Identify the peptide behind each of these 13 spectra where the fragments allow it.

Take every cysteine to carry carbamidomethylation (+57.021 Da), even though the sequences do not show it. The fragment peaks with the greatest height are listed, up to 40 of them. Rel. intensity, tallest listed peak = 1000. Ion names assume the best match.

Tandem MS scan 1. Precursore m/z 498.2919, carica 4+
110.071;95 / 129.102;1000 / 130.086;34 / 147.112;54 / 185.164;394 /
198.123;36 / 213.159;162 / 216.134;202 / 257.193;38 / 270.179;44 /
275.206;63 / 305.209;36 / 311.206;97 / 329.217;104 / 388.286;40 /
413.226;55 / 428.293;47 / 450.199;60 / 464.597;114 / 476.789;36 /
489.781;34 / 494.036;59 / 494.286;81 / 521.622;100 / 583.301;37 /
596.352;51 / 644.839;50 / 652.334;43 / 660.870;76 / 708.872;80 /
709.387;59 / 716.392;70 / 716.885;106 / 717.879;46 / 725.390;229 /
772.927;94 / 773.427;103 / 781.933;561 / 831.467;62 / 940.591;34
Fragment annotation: 725.390 is y12^2 | 781.933 is y13^2 +I | 831.467 is y14^2 +V | 216.134 is b2 +KS | 329.217 is b3 +L | 716.392 is y12-18^2 | 716.885 is y12-17^2 | 772.927 is y13-18^2 | 773.427 is y13-17^2 | 198.123 is b2-18 | 311.206 is b3-18 | 494.036 is p-17^4 | 494.286 is p-17^4 13C
Best candidate: KSLVIM[+15.9949]VCDLLSLTILR [tentative]

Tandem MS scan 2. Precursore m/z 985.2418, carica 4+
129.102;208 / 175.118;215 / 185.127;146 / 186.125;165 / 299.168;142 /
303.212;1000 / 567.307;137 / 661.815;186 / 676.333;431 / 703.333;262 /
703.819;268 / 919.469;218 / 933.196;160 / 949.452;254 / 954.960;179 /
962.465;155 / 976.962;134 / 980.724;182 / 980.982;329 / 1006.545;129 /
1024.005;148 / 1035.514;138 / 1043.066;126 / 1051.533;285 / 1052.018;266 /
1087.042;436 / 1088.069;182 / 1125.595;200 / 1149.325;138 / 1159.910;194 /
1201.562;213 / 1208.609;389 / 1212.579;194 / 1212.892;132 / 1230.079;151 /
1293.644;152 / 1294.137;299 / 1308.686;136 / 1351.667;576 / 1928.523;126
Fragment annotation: 175.118 is y1 +R | 303.212 is y2 +K | 1351.667 is y11 | 676.333 is y11^2 | 1051.533 is y19^2 | 1087.042 is y20^2 +A | 185.127 is b2 +LA | 299.168 is b3 +N | 949.452 is b8 | 661.815 is b11^2 +PEF | 1293.644 is b24^2 | 703.333 is b12-18^2 | 703.819 is b12-17^2 | 980.724 is p-17^4 | 186.125 is internal GK | 980.982 is p-17^4 13C | 1294.137 is b24^2 13C
Best candidate: LANYMNKNPEFTVEIAGHASNVGKPEYNMVLSDKR selected as M+1 [tentative] / LANYMNKNPEFTVEIAGHASN[+0.9840]VGKPEYNMVLSDKR [speculative]

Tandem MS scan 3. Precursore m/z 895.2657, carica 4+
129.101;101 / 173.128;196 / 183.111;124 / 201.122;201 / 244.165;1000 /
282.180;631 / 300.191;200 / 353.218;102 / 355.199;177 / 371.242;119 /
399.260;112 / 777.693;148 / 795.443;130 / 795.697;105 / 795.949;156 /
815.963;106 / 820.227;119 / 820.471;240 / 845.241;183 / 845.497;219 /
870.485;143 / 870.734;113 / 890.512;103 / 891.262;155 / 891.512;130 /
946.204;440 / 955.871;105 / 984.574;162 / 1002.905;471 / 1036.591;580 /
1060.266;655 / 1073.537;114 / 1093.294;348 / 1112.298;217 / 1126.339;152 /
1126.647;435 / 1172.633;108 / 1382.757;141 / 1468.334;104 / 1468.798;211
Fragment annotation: 244.165 is y2 +PK | 946.204 is y26^3 | 1036.591 is y29^3 +TGI | 1060.266 is y30^3 +A | 1093.294 is y31^3 +V | 201.122 is b2 +VT | 300.191 is b3 +V | 399.260 is b4 +V | 1126.647 is b12 | 1002.905 is b29^3 | 129.101 is y1-18 | 355.199 is y3-18 | 183.111 is b2-18 | 282.180 is b3-18 | 795.949 is b16-17^2 | 173.128 is a2 | 890.512 is p-18^4
Best candidate: VTVVATGIGAEKRPDIQLVSKPAPRPEPVVVEPK selected as M+1 [tentative] / VTVVATGIGAEKRPDIQ[+0.9840]LVSKPAPRPEPVVVEPK [speculative]

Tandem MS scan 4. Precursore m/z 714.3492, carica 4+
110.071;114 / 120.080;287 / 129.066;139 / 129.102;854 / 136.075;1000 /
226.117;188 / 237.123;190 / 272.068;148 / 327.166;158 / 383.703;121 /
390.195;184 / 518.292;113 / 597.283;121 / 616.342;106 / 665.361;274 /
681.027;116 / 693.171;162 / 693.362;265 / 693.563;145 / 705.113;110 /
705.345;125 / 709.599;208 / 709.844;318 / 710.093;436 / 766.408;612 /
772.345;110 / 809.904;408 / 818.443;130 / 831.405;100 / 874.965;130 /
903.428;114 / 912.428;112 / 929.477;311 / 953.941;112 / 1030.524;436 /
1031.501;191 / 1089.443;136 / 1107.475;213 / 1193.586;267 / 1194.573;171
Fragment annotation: 390.195 is y3 +NEK | 518.292 is y4 +K | 665.361 is y5 +F | 766.408 is y6 +T | 383.703 is y6^2 | 929.477 is y7 +Y | 1030.524 is y8 +T | 1193.586 is y9 +Y | 809.904 is y13^2 | 1107.475 is b9 | 912.428 is b15^2 | 129.102 is y1-18 | 272.068 is b2-18 | 903.428 is b15-18^2 | 953.941 is b16-18^2 | 709.599 is p-18^4 | 709.844 is p-17^4 | 226.117 is internal PQ | 327.166 is internal PQT | 120.080 is imm(F) | 136.075 is imm(Y) | 710.093 is p-17^4 13C
Best candidate: ECEKEGQFVKPQTVYTYTFKNEK selected as M+1 [good]
Bond coverage: 9 of 22; Order taken from the database: E1-V9, P11-V14, N21-K23

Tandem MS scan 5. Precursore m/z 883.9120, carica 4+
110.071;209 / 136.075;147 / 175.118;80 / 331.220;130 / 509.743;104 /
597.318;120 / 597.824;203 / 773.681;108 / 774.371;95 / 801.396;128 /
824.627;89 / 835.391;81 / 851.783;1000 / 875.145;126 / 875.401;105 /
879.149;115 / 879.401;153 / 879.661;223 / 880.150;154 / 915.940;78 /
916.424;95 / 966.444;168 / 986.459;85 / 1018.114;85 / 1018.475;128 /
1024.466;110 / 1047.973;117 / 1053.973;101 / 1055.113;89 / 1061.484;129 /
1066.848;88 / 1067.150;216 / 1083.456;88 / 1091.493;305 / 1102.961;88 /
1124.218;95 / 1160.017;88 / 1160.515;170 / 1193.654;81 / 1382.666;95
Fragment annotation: 175.118 is y1 +R | 331.220 is y2 +R | 1018.475 is y8 | 509.743 is y8^2 | 801.396 is y13^2 | 915.940 is y15^2 +ND | 966.444 is y16^2 +T | 1047.973 is y17^2 +Y | 1091.493 is y18^2 +S | 1160.017 is y19^2 +H | 773.681 is y19^3 | 1067.150 is y27^3 | 1083.456 is b10-18 | 879.401 is p-18^4 | 879.661 is p-17^4 | 110.071 is imm(H) | 136.075 is imm(Y) | 1160.515 is y19^2 13C
Best candidate: YGIEN[+0.9840]GHVETIHSYTNDQNLIDNYHSADRR [tentative] / YGIENGHVETIHSYTNDQNLIDNYHSADRR selected as M+1 [speculative]

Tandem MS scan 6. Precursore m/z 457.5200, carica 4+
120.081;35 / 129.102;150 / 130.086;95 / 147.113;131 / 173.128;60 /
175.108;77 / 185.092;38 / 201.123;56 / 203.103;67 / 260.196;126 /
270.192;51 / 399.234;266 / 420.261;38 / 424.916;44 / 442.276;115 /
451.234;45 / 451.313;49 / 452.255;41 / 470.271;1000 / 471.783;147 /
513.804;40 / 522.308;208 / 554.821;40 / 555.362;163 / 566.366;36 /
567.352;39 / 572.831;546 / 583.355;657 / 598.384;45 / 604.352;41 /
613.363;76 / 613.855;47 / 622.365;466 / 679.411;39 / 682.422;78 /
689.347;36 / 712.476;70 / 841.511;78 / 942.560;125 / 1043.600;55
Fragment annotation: 147.113 is y1 +K | 260.196 is y2 +L | 712.476 is y6 | 841.511 is y7 +E | 942.560 is y8 +T | 471.783 is y8^2 | 1043.600 is y9 +T | 522.308 is y9^2 | 572.831 is y10^2 +T | 622.365 is y11^2 +V | 270.192 is b2 +RI | 399.234 is b3 +E | 470.271 is b4 +A | 583.355 is b5 +I | 682.422 is b6 +V | 129.102 is y1-18 | 130.086 is y1-17 | 567.352 is y5-17 | 613.363 is y11-18^2 | 613.855 is y11-17^2 | 442.276 is a4 | 555.362 is a5 | 173.128 is internal VT-28 | 175.108 is internal TT-28 | 185.092 is internal TT-18 | 201.123 is internal VT | 203.103 is internal TT
Best candidate: RIEAIVTTTEKQPVLK selected as M+1 [firm]
Bond coverage: 11 of 15; Order taken from the database: R1-I2, K11-V14

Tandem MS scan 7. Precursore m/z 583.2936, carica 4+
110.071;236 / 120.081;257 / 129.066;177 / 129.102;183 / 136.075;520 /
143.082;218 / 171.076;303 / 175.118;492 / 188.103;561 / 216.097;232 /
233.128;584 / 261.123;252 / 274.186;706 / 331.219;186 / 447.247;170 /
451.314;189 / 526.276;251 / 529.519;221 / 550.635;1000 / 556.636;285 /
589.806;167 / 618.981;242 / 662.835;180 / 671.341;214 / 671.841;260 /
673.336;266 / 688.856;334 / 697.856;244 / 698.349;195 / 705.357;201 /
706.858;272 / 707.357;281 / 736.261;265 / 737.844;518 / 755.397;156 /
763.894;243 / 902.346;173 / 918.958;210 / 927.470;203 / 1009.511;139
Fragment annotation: 175.118 is y1 +R | 331.219 is y2 +R | 447.247 is y7^2 | 589.806 is y10^2 +VAD | 671.341 is y11^2 +Y | 706.858 is y12^2 +A | 927.470 is y16^2 | 705.357 is y18^3 +PY | 216.097 is b2 +NT | 697.856 is y12-18^2 | 698.349 is y12-17^2 | 918.958 is y16-17^2 | 188.103 is a2 | 110.071 is imm(H) | 136.075 is imm(Y) | 671.841 is y11^2 13C | 707.357 is y12^2 13C
Best candidate: NTPYAEQIAYVADRPGHDRR selected as M+1 [good]
Bond coverage: 8 of 19; Order taken from the database: N1-T2, P3-Y4, A5-I8, V11-D13, R14-D18

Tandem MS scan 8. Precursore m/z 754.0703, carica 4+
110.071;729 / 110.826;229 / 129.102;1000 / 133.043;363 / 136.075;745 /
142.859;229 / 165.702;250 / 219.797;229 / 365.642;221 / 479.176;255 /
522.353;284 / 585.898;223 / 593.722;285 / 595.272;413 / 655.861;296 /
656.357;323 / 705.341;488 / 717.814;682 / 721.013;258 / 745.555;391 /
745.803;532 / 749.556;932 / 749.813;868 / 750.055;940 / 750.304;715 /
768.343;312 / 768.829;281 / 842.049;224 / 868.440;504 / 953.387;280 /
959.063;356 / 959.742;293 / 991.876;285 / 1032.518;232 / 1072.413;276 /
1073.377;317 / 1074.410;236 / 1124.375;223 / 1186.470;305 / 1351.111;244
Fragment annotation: 595.272 is y4 | 479.176 is y7^2 +SCD | 593.722 is y9^2 +ND | 959.063 is y22^3 | 868.440 is b7 | 717.814 is b11^2 | 768.343 is b12^2 +T | 129.102 is y1-18 | 749.556 is p-17^4 | 110.071 is imm(H) | 133.043 is imm(C(cam)) | 136.075 is imm(Y) | 749.813 is p-17^4 13C
Best candidate: HYRPTVNYCQDTYKNDSCDKCCK selected as M+1 [fair] / HYRPTVNYCQDTYKN[+0.9840]DSCDKCCK [speculative]

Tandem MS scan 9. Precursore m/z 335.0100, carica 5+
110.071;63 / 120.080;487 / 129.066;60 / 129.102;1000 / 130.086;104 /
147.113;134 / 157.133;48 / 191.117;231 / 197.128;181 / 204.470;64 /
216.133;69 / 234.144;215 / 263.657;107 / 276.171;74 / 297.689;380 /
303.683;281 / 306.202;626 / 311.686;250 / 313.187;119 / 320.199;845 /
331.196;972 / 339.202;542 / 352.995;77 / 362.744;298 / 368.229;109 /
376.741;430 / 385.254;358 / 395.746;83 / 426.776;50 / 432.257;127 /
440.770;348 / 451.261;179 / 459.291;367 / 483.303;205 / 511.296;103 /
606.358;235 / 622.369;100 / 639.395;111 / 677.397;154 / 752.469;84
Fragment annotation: 147.113 is y1 +K | 234.144 is y2 +S | 331.196 is y3 +P | 459.291 is y4 +K | 606.358 is y5 +F | 303.683 is y5^2 | 677.397 is y6 +A | 339.202 is y6^2 | 395.746 is y7^2 +I | 263.657 is b5^2 | 639.395 is b6 +I | 320.199 is b6^2 | 752.469 is b7 +I | 376.741 is b7^2 | 440.770 is b8^2 +Q | 129.102 is y1-18 | 130.086 is y1-17 | 216.133 is y2-18 | 313.187 is y3-18 | 451.261 is y8-17^2 | 622.369 is b6-17 | 311.686 is b6-17^2 | 368.229 is b7-17^2 | 432.257 is b8-17^2 | 276.171 is internal FK | 120.080 is imm(F)
Best candidate: KGSRPIIQIAFKPSK selected as M+1 [firm]
Bond coverage: 10 of 14; Order taken from the database: K1-P5

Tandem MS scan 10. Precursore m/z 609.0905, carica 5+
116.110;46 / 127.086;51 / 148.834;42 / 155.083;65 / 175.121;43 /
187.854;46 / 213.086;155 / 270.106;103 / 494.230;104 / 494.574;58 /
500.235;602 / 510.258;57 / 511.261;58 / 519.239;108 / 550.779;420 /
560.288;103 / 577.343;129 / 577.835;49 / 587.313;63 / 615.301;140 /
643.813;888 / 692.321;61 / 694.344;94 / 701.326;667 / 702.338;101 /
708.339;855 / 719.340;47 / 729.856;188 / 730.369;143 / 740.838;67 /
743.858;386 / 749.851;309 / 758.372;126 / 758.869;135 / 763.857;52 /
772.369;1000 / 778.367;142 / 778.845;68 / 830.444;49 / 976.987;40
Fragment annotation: 175.121 is y1 +R | 550.779 is y11^2 | 701.326 is y14^2 +DGE | 749.851 is y15^2 +P | 500.235 is y15^3 | 778.367 is y16^2 +G | 519.239 is y16^3 | 510.258 is b11^2 | 615.301 is b13^2 +PP[+15.9949] | 643.813 is b14^2 +G | 708.339 is b15^2 +E | 743.858 is b16^2 +A | 772.369 is b17^2 +G | 740.838 is y15-18^2 | 763.857 is b17-17^2 | 213.086 is internal PD | 270.106 is internal GPD
Best candidate: GGNRGPP[+15.9949]GPRGPP[+15.9949]GEAGPDGEGGRP[+15.9949]GQAGQTR [speculative]

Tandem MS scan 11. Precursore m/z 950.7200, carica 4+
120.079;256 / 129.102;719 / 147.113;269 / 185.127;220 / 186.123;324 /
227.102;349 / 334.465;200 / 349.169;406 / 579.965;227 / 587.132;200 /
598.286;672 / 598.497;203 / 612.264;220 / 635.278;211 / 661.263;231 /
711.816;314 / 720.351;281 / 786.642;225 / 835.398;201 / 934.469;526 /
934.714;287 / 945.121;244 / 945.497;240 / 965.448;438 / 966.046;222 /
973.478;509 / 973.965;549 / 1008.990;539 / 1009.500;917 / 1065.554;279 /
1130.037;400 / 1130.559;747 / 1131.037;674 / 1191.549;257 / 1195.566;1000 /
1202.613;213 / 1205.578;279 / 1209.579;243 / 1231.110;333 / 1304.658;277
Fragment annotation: 147.113 is y1 +K | 349.169 is y3 +SD | 1195.566 is y10 | 598.286 is y10^2 | 973.478 is y18^2 | 1008.990 is y19^2 +A | 1065.554 is y20^2 +I | 1130.037 is y21^2 +E | 185.127 is b2 +LA | 965.448 is b8 | 1191.549 is b10 +PE | 129.102 is y1-18 | 711.816 is b12-17^2 | 120.079 is imm(F) | 1009.500 is y19^2 13C
Best candidate: LANYM[+15.9949]NKNPEFTVEIAGHASNVGKPEYNMVLSDK selected as M+3 [fair] / LANYM[+15.9949]NKNPEFTVEIAGHASN[+0.9840]VGKPEYNMVLSDK selected as M+2 [speculative]

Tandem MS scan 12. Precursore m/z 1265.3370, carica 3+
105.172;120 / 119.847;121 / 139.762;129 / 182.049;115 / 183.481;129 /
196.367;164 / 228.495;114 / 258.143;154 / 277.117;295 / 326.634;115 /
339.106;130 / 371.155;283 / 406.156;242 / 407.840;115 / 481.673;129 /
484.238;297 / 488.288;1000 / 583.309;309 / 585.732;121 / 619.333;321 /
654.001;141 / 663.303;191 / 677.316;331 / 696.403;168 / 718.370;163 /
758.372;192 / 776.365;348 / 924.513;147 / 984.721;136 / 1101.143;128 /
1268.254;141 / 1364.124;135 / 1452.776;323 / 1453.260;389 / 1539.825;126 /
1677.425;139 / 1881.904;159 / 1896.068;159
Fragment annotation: 488.288 is y4 | 619.333 is y5 +M | 1452.776 is y27^2 | 258.143 is b3 +VGT | 663.303 is b6 +FEE | 758.372 is b7-18 | 371.155 is internal PSAD | 583.309 is internal PSADLV
Best candidate: VGTFEELIPSADLVLNLTPDKQHSNVVSAVMPLMK selected as M+1 [speculative] / VGTFEELIPSADLVLN[+0.9840]LTPDKQHSNVVSAVMPLMK [speculative] / VGTFEELIPSADLVLNLTPDKQHSN[+0.9840]VVSAVMPLMK [speculative]

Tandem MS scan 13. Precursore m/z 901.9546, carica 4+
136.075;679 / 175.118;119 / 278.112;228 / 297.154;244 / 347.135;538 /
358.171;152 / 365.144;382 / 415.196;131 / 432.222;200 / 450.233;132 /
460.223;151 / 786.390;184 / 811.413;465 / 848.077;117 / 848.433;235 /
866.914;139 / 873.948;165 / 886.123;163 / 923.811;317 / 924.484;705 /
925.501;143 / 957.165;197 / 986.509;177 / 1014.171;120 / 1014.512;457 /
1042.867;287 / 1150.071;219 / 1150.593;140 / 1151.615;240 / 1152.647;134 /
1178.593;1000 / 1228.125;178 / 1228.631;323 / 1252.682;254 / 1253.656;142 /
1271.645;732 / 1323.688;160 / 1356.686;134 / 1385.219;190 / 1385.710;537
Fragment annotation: 175.118 is y1 +R | 811.413 is y8 | 924.484 is y9 +I | 1151.615 is y12 +GGI | 1252.682 is y13 +T | 1323.688 is y14 +A | 873.948 is y19^2 | 1014.512 is y22^2 +GSH | 1150.071 is y25^2 +GTI | 1178.593 is y26^2 +G | 1228.125 is y27^2 +V | 1271.645 is y28^2 +S | 1356.686 is y30^2 +GI | 1385.219 is y31^2 +G | 923.811 is y31^3 | 1042.867 is y35^3 | 278.112 is b3 +GGY | 365.144 is b4 +S | 347.135 is b4-18 | 460.223 is b5-18 | 358.171 is internal SGNV | 136.075 is imm(Y) | 1228.631 is y27^2 13C | 1385.710 is y31^2 13C
Best candidate: GGYSISGNVGGISVGGTIGSHGASAHATGGIIGSGVQAHR selected as M+1 [fair] / GGYSISGN[+0.9840]VGGISVGGTIGSHGASAHATGGIIGSGVQAHR [speculative]

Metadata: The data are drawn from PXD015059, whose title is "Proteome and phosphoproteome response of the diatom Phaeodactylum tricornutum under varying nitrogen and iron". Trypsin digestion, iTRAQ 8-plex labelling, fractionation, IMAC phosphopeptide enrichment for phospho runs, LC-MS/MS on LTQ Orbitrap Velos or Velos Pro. Recorded for this sample: organism: Phaeodactylum tricornutum; material: cells. Protein digestion was performed with trypsin. MS/MS acquired on LTQ Orbitrap Velos.